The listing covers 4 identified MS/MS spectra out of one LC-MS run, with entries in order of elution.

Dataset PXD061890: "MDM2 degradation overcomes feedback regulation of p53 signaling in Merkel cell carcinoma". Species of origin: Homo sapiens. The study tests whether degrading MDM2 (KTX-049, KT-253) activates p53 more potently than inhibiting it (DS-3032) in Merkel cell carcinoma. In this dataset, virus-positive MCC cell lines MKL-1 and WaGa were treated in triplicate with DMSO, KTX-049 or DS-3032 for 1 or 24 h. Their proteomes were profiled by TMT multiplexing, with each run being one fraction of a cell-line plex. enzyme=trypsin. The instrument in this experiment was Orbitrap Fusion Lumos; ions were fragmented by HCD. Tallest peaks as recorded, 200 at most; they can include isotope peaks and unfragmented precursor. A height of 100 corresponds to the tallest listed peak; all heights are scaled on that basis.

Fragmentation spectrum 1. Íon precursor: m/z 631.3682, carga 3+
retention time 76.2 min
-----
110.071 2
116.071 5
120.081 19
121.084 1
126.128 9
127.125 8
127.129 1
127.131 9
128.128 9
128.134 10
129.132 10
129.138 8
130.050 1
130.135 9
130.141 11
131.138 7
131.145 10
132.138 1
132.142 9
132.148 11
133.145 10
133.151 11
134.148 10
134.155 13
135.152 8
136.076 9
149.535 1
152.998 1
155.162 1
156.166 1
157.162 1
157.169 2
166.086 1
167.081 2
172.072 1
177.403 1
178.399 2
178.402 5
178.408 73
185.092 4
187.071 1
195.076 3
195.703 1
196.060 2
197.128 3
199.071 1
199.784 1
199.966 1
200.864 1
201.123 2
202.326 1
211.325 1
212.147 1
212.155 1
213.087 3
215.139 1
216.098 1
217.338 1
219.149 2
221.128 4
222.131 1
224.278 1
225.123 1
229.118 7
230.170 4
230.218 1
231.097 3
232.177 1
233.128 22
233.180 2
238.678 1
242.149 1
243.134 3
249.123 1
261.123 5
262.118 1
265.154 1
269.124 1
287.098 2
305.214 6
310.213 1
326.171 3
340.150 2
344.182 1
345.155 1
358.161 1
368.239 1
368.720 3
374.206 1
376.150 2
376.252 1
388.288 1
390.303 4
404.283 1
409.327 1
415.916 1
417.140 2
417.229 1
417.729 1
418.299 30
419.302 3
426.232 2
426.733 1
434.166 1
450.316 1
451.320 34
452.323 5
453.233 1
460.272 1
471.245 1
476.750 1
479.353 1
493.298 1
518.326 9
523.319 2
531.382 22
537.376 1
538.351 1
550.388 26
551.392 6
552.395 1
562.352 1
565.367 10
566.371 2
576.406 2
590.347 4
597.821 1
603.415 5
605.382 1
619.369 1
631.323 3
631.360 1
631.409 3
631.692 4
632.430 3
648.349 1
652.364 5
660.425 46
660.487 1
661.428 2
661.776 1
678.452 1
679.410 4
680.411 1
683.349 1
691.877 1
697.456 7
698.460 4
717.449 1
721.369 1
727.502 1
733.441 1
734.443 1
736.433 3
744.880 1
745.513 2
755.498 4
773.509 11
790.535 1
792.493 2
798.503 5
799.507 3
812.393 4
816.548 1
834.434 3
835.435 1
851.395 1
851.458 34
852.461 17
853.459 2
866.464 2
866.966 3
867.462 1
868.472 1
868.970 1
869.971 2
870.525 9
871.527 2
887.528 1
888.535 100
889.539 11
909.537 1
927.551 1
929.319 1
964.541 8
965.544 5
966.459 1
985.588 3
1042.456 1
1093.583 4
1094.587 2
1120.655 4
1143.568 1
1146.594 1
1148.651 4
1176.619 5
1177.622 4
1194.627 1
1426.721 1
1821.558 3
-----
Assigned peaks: [(120.081, "immonium F"), (121.084, "immonium F M+1"), (126.128, "tag reporter"), (127.125, "tag reporter"), (127.129, "tag reporter"), (127.131, "tag reporter"), (128.128, "tag reporter"), (128.134, "tag reporter"), (129.132, "tag reporter"), (129.138, "tag reporter"), (130.135, "tag reporter"), (130.141, "tag reporter"), (131.138, "tag reporter"), (131.145, "tag reporter"), (132.138, "tag reporter"), (132.142, "tag reporter"), (132.148, "tag reporter"), (133.145, "tag reporter"), (133.151, "tag reporter"), (134.148, "tag reporter"), (134.155, "tag reporter"), (135.152, "tag reporter"), (287.098, "int(NGD)"), (305.214, "cleaved tag"), (326.171, "int(LET-H2O)"), (340.150, "int(DLE-H2O)"), (344.182, "int(LET)"), (358.161, "int(DLE)"), (390.303, "a1+"), (418.299, "b1+"), (419.302, "b1+ M+1"), (434.166, "int(FNGD)"), (451.320, "y1+"), (452.323, "y1+ M+1"), (537.376, "a2+"), (550.388, "y2+"), (551.392, "y2+ M+1"), (552.395, "y2+ M+2"), (565.367, "b2+"), (566.371, "b2+ M+1"), (679.410, "b3+"), (680.411, "b3+ M+1"), (697.456, "y3+"), (698.460, "y3+ M+1"), (736.433, "b4+"), (798.503, "y4+"), (799.507, "y4+ M+1"), (834.434, "b5-NH3+"), (835.435, "b5-NH3+ M+1"), (851.458, "b5+"), (852.461, "b5+ M+1"), (853.459, "b5+ M+2"), (909.537, "y5-H2O+"), (927.551, "y5+"), (964.541, "b6+"), (965.544, "b6+ M+1"), (1093.583, "b7+"), (1094.587, "b7+ M+1"), (1176.619, "b8-H2O+"), (1177.622, "b8-H2O+ M+1"), (1194.627, "b8+")]
Best hit: [+304.2071]-LFNGDLETFVK[+304.2071] as its M+1 isotope
P(correct): 0.99

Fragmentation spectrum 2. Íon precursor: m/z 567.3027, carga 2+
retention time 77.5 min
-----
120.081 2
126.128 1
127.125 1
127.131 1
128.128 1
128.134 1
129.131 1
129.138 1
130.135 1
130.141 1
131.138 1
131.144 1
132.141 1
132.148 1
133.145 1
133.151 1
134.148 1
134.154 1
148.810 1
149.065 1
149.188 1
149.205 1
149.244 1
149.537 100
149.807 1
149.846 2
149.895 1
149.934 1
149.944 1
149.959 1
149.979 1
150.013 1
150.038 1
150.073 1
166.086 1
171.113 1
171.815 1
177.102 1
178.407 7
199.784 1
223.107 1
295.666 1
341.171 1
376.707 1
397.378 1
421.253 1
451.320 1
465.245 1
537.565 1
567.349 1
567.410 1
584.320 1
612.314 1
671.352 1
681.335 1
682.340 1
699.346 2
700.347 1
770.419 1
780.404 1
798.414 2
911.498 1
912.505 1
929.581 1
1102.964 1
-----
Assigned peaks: [(120.081, "immonium F"), (126.128, "tag reporter"), (127.125, "tag reporter"), (127.131, "tag reporter"), (128.128, "tag reporter"), (128.134, "tag reporter"), (129.131, "tag reporter"), (129.138, "tag reporter"), (130.135, "tag reporter"), (130.141, "tag reporter"), (131.138, "tag reporter"), (131.144, "tag reporter"), (132.141, "tag reporter"), (132.148, "tag reporter"), (133.145, "tag reporter"), (133.151, "tag reporter"), (134.148, "tag reporter"), (134.154, "tag reporter"), (166.086, "y1+"), (223.107, "y2+"), (465.245, "b1+"), (584.320, "a2+"), (612.314, "b2+"), (671.352, "a3+"), (681.335, "b3-H2O+"), (682.340, "b3-H2O+ M+1"), (699.346, "b3+"), (700.347, "b3+ M+1"), (770.419, "a4+"), (780.404, "b4-H2O+"), (798.414, "b4+"), (911.498, "b5+"), (912.505, "b5+ M+1")]
Best hit: [+304.2071]-C[+57.0215]FSVLGF
P(correct): 0.85
Other contenders: another sequence or form, probability 0.15
Precursor error: -0.3 ppm
Termini: one end was not made by the enzyme

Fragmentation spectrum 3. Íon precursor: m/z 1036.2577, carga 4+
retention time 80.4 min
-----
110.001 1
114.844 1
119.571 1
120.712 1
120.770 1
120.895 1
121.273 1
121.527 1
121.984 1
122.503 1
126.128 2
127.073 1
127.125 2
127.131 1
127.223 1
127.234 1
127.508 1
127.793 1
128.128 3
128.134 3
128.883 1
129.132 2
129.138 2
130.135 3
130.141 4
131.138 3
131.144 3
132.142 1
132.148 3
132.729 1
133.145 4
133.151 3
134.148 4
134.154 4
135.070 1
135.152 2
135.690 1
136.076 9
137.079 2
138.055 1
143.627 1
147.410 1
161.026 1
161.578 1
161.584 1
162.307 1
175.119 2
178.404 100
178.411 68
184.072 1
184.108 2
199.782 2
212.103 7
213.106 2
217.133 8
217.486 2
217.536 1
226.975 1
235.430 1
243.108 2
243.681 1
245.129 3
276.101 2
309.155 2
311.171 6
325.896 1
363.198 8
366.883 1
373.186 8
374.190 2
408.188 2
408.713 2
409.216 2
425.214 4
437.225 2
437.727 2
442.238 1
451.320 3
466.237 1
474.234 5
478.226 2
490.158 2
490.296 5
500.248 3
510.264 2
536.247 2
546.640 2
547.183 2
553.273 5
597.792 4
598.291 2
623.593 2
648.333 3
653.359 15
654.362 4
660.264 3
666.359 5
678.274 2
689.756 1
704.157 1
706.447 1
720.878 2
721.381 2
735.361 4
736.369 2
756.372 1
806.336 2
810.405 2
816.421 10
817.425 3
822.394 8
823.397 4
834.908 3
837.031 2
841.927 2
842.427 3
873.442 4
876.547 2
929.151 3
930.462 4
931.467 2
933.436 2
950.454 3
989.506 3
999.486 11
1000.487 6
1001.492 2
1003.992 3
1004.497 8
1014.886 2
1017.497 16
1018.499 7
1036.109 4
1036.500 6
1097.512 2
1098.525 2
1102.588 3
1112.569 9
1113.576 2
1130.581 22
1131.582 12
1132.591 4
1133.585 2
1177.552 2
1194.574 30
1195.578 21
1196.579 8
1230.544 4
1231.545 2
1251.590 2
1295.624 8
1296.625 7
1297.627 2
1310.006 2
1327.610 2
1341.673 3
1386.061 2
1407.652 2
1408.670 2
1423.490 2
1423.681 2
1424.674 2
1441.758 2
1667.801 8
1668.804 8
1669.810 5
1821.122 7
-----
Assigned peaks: [(126.128, "tag reporter"), (127.125, "tag reporter"), (127.131, "tag reporter"), (128.128, "tag reporter"), (128.134, "tag reporter"), (129.132, "tag reporter"), (129.138, "tag reporter"), (130.135, "tag reporter"), (130.141, "tag reporter"), (131.138, "tag reporter"), (131.144, "tag reporter"), (132.142, "tag reporter"), (132.148, "tag reporter"), (133.145, "tag reporter"), (133.151, "tag reporter"), (134.148, "tag reporter"), (134.154, "tag reporter"), (135.152, "tag reporter"), (136.076, "immonium Y"), (137.079, "immonium Y M+1"), (175.119, "y1+"), (311.171, "int(PNV)"), (363.198, "y3+"), (373.186, "int(PFQ)"), (374.190, "int(PFQ) M+1"), (425.214, "int(PNVN)"), (474.234, "int(PFQT)"), (478.226, "y4+"), (490.296, "b2+"), (553.273, "int(PNVNQ)"), (597.792, "y11++"), (598.291, "y11++ M+1"), (648.333, "y6+"), (653.359, "b3+"), (654.362, "b3+ M+1"), (666.359, "int(PNVNQI)"), (735.361, "y7+"), (736.369, "y7+ M+1"), (816.421, "b4+"), (817.425, "b4+ M+1"), (822.394, "y8+"), (823.397, "y8+ M+1"), (873.442, "b5+"), (930.462, "b6+"), (931.467, "b6+ M+1"), (950.454, "y9+"), (989.506, "a7+"), (999.486, "b7-H2O+"), (1000.487, "b7-H2O+ M+1"), (1001.492, "b7-H2O+ M+2"), (1017.497, "b7+"), (1018.499, "b7+ M+1"), (1097.512, "y10+"), (1102.588, "a8+"), (1112.569, "b8-H2O+"), (1113.576, "b8-H2O+ M+1"), (1130.581, "b8+"), (1131.582, "b8+ M+1"), (1132.591, "b8+ M+2"), (1133.585, "b8+ M+3"), (1177.552, "y11-NH3+"), (1194.574, "y11+"), (1195.578, "y11+ M+1"), (1196.579, "y11+ M+2"), (1295.624, "y12+"), (1296.625, "y12+ M+1"), (1297.627, "y12+ M+2"), (1341.673, "b10+"), (1423.681, "y13+"), (1424.674, "y13+ M+1"), (1667.801, "y15+"), (1668.804, "y15+ M+1"), (1669.810, "y15+ M+2")]
Best hit: [+304.2071]-GQYYGGSLPNVNQIGSGTM[+15.9949]DLPFQTPFQSSGLDTSR as its M+2 isotope
P(correct): 0.99

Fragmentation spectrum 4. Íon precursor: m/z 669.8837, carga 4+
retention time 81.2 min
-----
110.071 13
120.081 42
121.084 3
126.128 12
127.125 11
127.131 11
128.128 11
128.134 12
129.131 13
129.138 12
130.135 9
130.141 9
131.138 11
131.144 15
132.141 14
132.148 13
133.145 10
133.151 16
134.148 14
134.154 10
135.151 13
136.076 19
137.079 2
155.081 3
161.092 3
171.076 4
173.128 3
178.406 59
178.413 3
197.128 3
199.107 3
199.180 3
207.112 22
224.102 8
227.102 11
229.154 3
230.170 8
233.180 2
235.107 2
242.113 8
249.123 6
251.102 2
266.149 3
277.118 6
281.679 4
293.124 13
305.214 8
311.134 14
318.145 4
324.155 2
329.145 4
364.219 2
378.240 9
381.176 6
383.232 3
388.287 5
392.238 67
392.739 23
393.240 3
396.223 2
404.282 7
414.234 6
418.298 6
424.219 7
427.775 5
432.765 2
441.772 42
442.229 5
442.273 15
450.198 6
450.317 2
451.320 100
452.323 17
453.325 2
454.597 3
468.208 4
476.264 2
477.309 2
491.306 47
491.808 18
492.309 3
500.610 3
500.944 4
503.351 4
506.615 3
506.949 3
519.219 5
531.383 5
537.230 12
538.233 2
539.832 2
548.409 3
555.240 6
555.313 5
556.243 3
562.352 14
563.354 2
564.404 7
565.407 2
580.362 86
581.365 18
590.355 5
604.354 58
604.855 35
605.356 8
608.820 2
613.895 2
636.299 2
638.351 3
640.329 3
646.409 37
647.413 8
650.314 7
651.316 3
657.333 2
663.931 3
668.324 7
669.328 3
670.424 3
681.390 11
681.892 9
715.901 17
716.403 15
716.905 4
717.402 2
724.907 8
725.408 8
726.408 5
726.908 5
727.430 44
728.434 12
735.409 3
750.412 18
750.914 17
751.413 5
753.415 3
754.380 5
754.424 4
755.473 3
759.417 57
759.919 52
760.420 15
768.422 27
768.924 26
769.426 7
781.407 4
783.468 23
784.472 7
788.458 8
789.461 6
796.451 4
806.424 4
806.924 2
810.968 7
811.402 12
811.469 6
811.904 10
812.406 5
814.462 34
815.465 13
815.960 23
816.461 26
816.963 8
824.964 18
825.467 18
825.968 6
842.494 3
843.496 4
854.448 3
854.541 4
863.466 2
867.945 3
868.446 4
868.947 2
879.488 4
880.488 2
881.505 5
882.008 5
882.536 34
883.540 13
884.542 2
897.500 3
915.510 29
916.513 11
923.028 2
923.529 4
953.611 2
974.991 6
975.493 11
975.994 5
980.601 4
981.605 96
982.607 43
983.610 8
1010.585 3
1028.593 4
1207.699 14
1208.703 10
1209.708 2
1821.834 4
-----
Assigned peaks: [(110.071, "immonium H"), (120.081, "immonium F"), (121.084, "immonium F M+1"), (126.128, "tag reporter"), (127.125, "tag reporter"), (127.131, "tag reporter"), (128.128, "tag reporter"), (128.134, "tag reporter"), (129.131, "tag reporter"), (129.138, "tag reporter"), (130.135, "tag reporter"), (130.141, "tag reporter"), (131.138, "tag reporter"), (131.144, "tag reporter"), (132.141, "tag reporter"), (132.148, "tag reporter"), (133.145, "tag reporter"), (133.151, "tag reporter"), (134.148, "tag reporter"), (134.154, "tag reporter"), (135.151, "tag reporter"), (155.081, "int(PG)"), (197.128, "int(VP)"), (199.107, "int(PE-CO)"), (207.112, "int(SF-CO)"), (224.102, "int(PGS-H2O)"), (227.102, "int(PE)"), (235.107, "int(SF)"), (242.113, "int(PGS)"), (249.123, "int(FE-CO)"), (277.118, "int(FE)"), (281.679, "y2-H2O++"), (305.214, "cleaved tag"), (324.155, "int(PEP)"), (329.145, "int(PGSS)"), (364.219, "y3++"), (381.176, "int(PEPG)"), (383.232, "b4-H2O++"), (392.238, "b4++"), (392.739, "b4++ M+1"), (393.240, "b4++ M+2"), (418.298, "b1+"), (432.765, "b5-H2O++"), (441.772, "b5++"), (442.229, "int(PGSSL)"), (442.273, "b5++ M+1"), (451.320, "y1+"), (452.323, "y1+ M+1"), (453.325, "y1+ M+2"), (468.208, "int(PEPGS)"), (491.306, "b6++"), (491.808, "b6++ M+1"), (492.309, "b6++ M+2"), (531.383, "b2+"), (539.832, "b7++"), (555.240, "int(PEPGSS)"), (555.313, "int(PGSSLL)"), (556.243, "int(PEPGSS) M+1"), (562.352, "y2-H2O+"), (563.354, "y2-H2O+ M+1"), (580.362, "y2+"), (581.365, "y2+ M+1"), (604.354, "b8++"), (604.855, "b8++ M+1"), (605.356, "b8++ M+2"), (646.409, "b3+"), (647.413, "b3+ M+1"), (681.390, "b10++"), (681.892, "b10++ M+1"), (715.901, "b11-H2O++"), (716.403, "b11-H2O++ M+1"), (716.905, "b11-H2O++ M+2"), (717.402, "b11-H2O++ M+3"), (724.907, "b11++"), (725.408, "b11++ M+1"), (727.430, "y3+"), (728.434, "y3+ M+1"), (735.409, "y11++"), (755.473, "a4+"), (759.417, "b12-H2O++"), (759.919, "b12-H2O++ M+1"), (760.420, "b12-H2O++ M+2"), (768.422, "b12++"), (768.924, "b12++ M+1"), (769.426, "b12++ M+2"), (783.468, "b4+"), (784.472, "b4+ M+1"), (796.451, "y4-H2O+"), (814.462, "y4+"), (815.465, "y4+ M+1"), (815.960, "b13-H2O++"), (816.461, "b13-H2O++ M+1"), (816.963, "b13-H2O++ M+2"), (824.964, "b13++"), (825.467, "b13++ M+1"), (825.968, "b13++ M+2"), (854.541, "a5+"), (881.505, "b14++"), (882.008, "b14++ M+1"), (882.536, "b5+"), (883.540, "b5+ M+1"), (884.542, "b5+ M+2"), (897.500, "y5-H2O+"), (915.510, "y5+"), (916.513, "y5+ M+1"), (923.028, "b15-H2O++"), (923.529, "b15-H2O++ M+1"), (953.611, "a6+"), (981.605, "b6+"), (982.607, "b6+ M+1"), (983.610, "b6+ M+2"), (1010.585, "y6-H2O+"), (1028.593, "y6+"), (1207.699, "b8+"), (1208.703, "b8+ M+1"), (1209.708, "b8+ M+2")]
Best hit: [+304.2071]-IIDHVVPEPGSSLLTSFEK[+304.2071]
P(correct): 0.99
Precursor error: +1.0 ppm
Termini: one end was not made by the enzyme